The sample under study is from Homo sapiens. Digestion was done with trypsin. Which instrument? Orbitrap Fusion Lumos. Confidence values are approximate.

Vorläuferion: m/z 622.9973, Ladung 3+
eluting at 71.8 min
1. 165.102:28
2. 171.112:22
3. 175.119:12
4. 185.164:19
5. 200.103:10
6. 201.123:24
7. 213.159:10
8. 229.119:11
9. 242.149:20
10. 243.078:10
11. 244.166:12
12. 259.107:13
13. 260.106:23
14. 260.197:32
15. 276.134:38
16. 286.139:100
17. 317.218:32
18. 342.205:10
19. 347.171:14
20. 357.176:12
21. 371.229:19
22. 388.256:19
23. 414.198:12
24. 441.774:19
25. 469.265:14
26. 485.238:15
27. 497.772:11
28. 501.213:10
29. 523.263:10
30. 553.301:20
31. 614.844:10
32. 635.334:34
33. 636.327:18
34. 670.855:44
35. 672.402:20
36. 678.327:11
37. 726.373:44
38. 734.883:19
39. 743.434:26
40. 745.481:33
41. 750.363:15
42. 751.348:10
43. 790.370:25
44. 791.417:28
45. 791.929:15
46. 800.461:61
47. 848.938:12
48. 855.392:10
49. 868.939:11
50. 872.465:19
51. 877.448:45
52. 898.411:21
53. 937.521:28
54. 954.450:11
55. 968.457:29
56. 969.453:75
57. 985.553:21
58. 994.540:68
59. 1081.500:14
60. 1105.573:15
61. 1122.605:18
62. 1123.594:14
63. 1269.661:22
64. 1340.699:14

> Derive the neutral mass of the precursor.
Applying (m/z − 1.00728) × 3 yields 1865.970 Da.

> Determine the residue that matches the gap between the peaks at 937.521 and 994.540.
The separation is 57.019, consistent with glycine (G) at residue mass 57.021.

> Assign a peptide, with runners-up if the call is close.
{"IGDLQAFQGHGAGNLAGLK": "99%"}

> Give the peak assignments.
b2 = 171.112, int QA = 200.103, int DL-CO = 201.123, int DL = 229.119, int LQ = 242.149, y2 = 260.197, int FQ = 276.134, b3 = 286.139, y3 = 317.218, int QAF = 347.171, int DLQ = 357.176, y4-NH3 = 371.229, y4 = 388.256, int GDLQ = 414.198, y10 2+ = 469.265, y11 2+ = 497.772, y13 2+ = 635.334, y14 2+ = 670.855, y7 = 672.402, y15-NH3 2+ = 726.373, y15 2+ = 734.883, y8 = 743.434, y16 2+ = 791.417, y9 = 800.461, y17 2+ = 848.938, y18-NH3 2+ = 868.939, y18 2+ = 877.448, y10 = 937.521, y11 = 994.540, y12-NH3 = 1105.573, y12 = 1122.605, y13 = 1269.661, y14 = 1340.699

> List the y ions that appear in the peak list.
y2, y3, y4, y7, y8, y9, y10, y11, y12, y13, y14, y15, y16, y17 and y18.

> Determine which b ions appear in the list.
b2 and b3.